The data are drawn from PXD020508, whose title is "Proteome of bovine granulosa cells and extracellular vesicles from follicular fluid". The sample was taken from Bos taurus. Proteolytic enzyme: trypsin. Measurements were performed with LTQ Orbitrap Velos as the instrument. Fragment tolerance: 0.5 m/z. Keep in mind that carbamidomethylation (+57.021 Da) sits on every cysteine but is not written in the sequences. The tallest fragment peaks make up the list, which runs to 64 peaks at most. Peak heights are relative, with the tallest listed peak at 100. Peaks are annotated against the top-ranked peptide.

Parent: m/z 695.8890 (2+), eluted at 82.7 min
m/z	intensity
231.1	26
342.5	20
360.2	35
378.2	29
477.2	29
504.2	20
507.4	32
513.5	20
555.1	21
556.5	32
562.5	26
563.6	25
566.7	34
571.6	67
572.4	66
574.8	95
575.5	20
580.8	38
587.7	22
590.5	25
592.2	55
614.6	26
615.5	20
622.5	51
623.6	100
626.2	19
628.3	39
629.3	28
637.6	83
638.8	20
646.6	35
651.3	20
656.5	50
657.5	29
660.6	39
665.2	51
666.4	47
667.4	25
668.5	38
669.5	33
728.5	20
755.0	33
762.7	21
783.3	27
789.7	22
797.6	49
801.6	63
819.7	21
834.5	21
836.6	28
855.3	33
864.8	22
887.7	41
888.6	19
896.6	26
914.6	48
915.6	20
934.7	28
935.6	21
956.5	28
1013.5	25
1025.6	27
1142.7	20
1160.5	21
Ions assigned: 572.4 = y5 | 801.6 = y7 | 914.6 = y8 | 1142.7 = y10 | 622.5 = y11²⁺ | 477.2 = b4 | 590.5 = b5 | 819.7 = b7 | 956.5 = b8 | 1160.5 = b10 | 637.6 = b11²⁺ | 896.6 = y8-H2O | 231.1 = y2 or b2-H2O | 360.2 = b3-H2O or y3-H2O | 378.2 = y3 or b3 | 507.4 = y9²⁺ or b9²⁺ | 1013.5 = b9 or y9 | 915.6 = y8 M+1
Proposed peptides:
- FTEVLKTHGFLV: 99%
Modifications: none; Precursor error: -1.6 ppm; Matched intensity: 30%; Cleavages seen: 8 of 11; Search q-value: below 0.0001; Precursor neutral mass: 1389.763 Da; Residues the ladder does not order: E3-V4, K6-T7, G9-F10